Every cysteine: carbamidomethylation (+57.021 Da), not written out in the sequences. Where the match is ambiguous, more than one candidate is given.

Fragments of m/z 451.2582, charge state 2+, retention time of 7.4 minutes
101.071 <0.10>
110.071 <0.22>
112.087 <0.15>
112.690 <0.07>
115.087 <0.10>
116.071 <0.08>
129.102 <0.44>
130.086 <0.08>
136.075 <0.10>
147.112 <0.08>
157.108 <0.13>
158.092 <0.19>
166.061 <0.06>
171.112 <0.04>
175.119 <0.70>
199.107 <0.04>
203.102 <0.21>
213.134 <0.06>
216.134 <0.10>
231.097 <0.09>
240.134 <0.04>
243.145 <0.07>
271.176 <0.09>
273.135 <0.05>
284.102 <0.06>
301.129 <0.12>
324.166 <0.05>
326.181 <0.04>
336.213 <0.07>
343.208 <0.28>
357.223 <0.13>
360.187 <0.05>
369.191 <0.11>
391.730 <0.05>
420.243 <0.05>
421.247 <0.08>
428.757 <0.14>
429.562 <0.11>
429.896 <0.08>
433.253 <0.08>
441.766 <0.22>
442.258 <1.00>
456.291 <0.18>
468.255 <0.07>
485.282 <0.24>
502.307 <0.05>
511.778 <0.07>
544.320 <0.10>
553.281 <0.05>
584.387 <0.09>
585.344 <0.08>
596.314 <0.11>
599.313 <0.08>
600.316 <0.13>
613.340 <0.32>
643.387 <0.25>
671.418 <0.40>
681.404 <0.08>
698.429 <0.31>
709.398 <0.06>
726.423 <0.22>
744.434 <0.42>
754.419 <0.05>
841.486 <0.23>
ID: TESKIPAR
Assignment confidence: 99%
Calculated mass: 900.5029 Da
Precursor error: -1.1 ppm
Matched intensity: 27%
Cleavages seen: 5 of 7
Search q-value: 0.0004
Organism: Homo sapiens
Measured neutral mass: 900.502 Da
Stretches of unproven order: T1-E2, P6-A7
Peak annotations:
- 112.087: immonium R-NH3
- 157.108: y(1)-H2O+
- 158.092: y(1)-NH3+
- 175.119: y(1)+
- 203.102: a(2)+
- 231.097: b(2)+
- 326.181: y(3)-NH3+
- 336.213: y(6)++
- 343.208: y(3)+
- 391.730: y(7)-H2O++
- 456.291: y(4)+
- 584.387: y(5)+
- 671.418: y(6)+
Further peaks fit a co-eluting peptide: RTVQQLR, charge 2, m/z 450.77; its peaks: b(3)+ 357.223, b(4)+ 485.282, y(4)+ 544.320, b(5)+ 613.340, y(5)+ 643.387, b(6)+ 726.423, y(6)+ 744.434

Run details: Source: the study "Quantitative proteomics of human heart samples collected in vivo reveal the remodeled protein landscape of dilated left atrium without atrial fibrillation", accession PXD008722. Species sampled: Homo sapiens. Tissue homogenized, TCA precipitated, reduced/alkylated, Lys-C/trypsin in-solution digest, C18 SepPak desalting, high-pH reversed-phase prefractionation into 12 fractions; nano-LC C18 1 h gradient, Q Exactive HF, positive ESI, data-dependent Top12 HCD. Recorded for this sample: material: right atrium biopsy; clinical group: mitral valve regurgitation; fraction: 11. Cleaved with trypsin. Fragmentation type: HCD.